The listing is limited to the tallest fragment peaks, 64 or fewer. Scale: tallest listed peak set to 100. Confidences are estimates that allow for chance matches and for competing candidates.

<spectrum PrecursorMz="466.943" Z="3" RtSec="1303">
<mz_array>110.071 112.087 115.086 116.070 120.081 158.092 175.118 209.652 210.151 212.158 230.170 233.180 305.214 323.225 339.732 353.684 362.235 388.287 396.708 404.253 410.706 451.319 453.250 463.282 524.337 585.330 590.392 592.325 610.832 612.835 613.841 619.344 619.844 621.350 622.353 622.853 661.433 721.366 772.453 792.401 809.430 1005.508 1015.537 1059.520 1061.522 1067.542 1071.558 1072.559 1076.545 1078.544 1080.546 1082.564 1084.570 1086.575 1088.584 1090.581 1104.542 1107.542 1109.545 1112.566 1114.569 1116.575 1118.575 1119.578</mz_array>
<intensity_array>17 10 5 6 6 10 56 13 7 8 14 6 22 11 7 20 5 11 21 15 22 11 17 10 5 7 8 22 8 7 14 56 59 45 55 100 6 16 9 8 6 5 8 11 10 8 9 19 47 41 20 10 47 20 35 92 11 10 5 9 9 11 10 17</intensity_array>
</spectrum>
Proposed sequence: [TMTpro]-GTEEAK[TMTpro]R
Reliability: highly likely, 90%
Modifications: a TMTpro tag on the N-terminus and a TMTpro tag on K6
Calculated monoisotopic mass: 1397.8124 Da
Bonds covered: 6 of 6
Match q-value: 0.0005
Taxon: Homo sapiens
Precursor neutral mass: 1397.807 Da
Residues whose order the peaks leave open: none
Identified fragments: imm R-NH3 (112.087); y1-NH3 (158.092); y1 (175.118); intact tag (305.214); y3++ (339.732); b1 (362.235); y4++ (404.253); b2 (463.282); y2-NH3 (590.392); b3 (592.325); y3-NH3 (661.433); b4 (721.366); b5 (792.401)

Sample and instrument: Biological source: Homo sapiens. Proteolytic enzyme: trypsin. Precursors were fragmented using HCD; instrument: Orbitrap Exploris 480.